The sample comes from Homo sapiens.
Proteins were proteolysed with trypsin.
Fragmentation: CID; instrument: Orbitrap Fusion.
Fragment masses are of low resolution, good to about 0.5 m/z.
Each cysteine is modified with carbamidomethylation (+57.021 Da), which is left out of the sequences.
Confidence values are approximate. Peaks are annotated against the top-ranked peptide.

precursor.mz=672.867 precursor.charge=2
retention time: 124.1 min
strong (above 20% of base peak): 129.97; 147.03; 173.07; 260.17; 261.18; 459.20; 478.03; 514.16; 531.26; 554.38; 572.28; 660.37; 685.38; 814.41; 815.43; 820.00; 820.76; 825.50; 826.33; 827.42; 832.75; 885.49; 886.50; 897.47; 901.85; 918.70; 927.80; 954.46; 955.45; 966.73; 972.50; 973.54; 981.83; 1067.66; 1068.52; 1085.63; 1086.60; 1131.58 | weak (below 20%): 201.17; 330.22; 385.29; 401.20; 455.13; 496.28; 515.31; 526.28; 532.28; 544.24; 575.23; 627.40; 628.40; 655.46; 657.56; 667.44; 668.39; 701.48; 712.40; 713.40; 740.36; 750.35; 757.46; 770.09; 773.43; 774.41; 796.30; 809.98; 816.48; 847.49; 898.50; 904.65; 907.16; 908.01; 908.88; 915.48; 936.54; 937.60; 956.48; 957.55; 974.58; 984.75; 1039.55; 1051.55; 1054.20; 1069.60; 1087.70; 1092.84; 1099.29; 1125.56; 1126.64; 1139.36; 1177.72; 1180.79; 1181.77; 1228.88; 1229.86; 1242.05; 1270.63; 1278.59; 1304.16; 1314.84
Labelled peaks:
147.03  y1
260.17  y2
531.26  y5
660.37  y6
773.43  y7
886.50  y8
201.17  b2
330.22  b3
459.20  b4
572.28  b5
685.38  b6
814.41  b7
915.48  b8
972.50  b9
1085.63  b10
1126.64  y10-H2O
554.38  b5-H2O
667.44  b6-H2O
897.47  b8-H2O
954.46  b9-H2O
1067.66  b10-H2O
173.07  a2
544.24  a5
955.45  b9-H2O 13C
Putative IDs:
1) TVEELLETGLIQ (prob. 99%)
Mods: none
Explained intensity: 35%
Bonds covered: 10 of 11
From protein: Kinectin (KTN1, Q86UP2)
Position in protein: 746-757
Species: Homo sapiens